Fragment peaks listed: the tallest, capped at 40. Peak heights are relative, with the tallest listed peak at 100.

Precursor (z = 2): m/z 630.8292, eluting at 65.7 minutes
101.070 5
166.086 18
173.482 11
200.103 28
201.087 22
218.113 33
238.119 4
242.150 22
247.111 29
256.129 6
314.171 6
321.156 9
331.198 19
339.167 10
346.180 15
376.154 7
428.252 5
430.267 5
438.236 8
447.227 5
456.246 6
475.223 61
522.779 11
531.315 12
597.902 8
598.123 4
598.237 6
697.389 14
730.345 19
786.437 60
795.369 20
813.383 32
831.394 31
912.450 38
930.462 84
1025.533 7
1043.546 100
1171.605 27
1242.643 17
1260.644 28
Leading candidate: VM[+15.9949]VEPGTTVLQA
Match confidence: 99%
Alternatives: none
PTMs: oxidation on M2
Monoisotopic mass: 1259.6431 Da
Mass error: +0.6 ppm
Explained intensity: 83%
Backbone bonds with an ion: 8 of 11
Source protein: NADH-ubiquinone oxidoreductase 75 kDa subunit, mitochondrial (NDUFS1, P28331)
Position in protein: 41-52
Order not fixed by the main ion series: V1-M2, P5-T7
Annotated peaks:
* 101.070 = imm Q
* 200.103 = y2-H2O
* 201.087 = y2-NH3
* 218.113 = y2
* 238.119 = int. PGT-H2O
* 242.150 = int. LQ
* 247.111 = b2
* 256.129 = int. PGT
* 314.171 = y3-NH3
* 331.198 = y3
* 346.180 = b3
* 376.154 = int. M[+15.9949]VE
* 430.267 = y4
* 447.227 = a4
* 456.246 = int. PGTTV
* 475.223 = b4
* 531.315 = y5
* 730.345 = b7
* 786.437 = y8
* 813.383 = b8-H2O
* 831.394 = b8
* 912.450 = b9-H2O
* 930.462 = b9
* 1025.533 = b10-H2O
* 1043.546 = b10
* 1171.605 = b11
* 1260.644 = precursor

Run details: Source organism: Homo sapiens. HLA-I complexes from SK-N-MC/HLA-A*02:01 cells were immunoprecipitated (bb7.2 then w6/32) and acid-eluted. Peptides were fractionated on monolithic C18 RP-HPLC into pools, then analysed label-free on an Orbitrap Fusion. Sample details: run type: fraction series; strain: SK-N-MC expressing HLA-A*02:01; material: cells; health: Ewing sarcoma; treatment: untreated; extract: HLA class I peptides (bb7.2 immunoprecipitation); fraction: 9. No protease was used to prepare these peptides. The data come from Orbitrap Fusion.